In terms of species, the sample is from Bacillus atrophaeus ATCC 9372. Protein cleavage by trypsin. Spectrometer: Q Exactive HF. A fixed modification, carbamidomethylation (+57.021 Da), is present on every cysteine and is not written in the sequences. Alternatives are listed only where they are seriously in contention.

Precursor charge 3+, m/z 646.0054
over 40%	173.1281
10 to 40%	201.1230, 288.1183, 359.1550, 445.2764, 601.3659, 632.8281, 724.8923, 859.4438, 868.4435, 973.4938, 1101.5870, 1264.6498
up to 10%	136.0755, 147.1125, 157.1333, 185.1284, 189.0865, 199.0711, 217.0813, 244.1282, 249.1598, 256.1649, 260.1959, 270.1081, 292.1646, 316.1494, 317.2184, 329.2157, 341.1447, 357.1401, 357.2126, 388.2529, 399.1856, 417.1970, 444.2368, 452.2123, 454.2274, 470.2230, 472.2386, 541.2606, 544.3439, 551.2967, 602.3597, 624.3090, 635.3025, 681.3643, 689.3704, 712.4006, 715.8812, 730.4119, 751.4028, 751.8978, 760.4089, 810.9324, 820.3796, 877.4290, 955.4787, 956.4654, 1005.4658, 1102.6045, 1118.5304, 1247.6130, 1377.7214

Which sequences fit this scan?
SIDTAAIYKNEEGVGAGIK
Reliability: firm

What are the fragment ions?
173.1281 = a2 | 868.4435 = y17++ | 973.4938 = y10 | 1264.6498 = y12 | 201.1230 = b2 | 359.1550 = internal DTAA | 724.8923 = y14++ | 859.4438 = y9 | 1101.5870 = y11 | 445.2764 = y5 | 601.3659 = y7 | 632.8281 = y12++ | 288.1183 = internal DTA | 810.9324 = y16++ | 270.1081 = internal DTA-H2O | 760.4089 = y15++ | 316.1494 = b3 | 147.1125 = y1 | 292.1646 = internal YK | 730.4119 = y8 | 217.0813 = internal DT | 689.3704 = y13++ | 551.2967 = y11++ | 317.2184 = y3 | 244.1282 = internal TAA | 199.0711 = internal DT-H2O | 1377.7214 = y13 | 136.0755 = imm(Y) | 388.2529 = y4 | 470.2230 = b5-H2O | 956.4654 = y10-NH3 | 417.1970 = b4 | 1247.6130 = y12-NH3 | 399.1856 = b4-H2O | 541.2606 = b6-H2O | 256.1649 = internal AAI | 157.1333 = internal AI-CO | 189.0865 = internal DT-CO | 751.8978 = y15-NH3++ | 544.3439 = y6 | 712.4006 = y8-H2O | 955.4787 = y10-H2O | 260.1959 = y2 | 624.3090 = y12-NH3++ | 185.1284 = internal AI | 715.8812 = y14-H2O++ | 751.4028 = y15-H2O++ | 357.2126 = internal TAAI

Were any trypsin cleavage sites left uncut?
The number of missed sites is 1: after K9.

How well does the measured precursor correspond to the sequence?
From the calculated m/z, 646.0056, an error of -0.3 ppm follows.

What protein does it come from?
Glyoxal/methylglyoxal reductase (BATR1942_14645, A0ABM5M157), residues 47 to 65.

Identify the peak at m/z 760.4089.
Identity of m/z 760.4089: y15++ - the last 15 residues (AAIYKNEEGVGAGIK), charge 2+.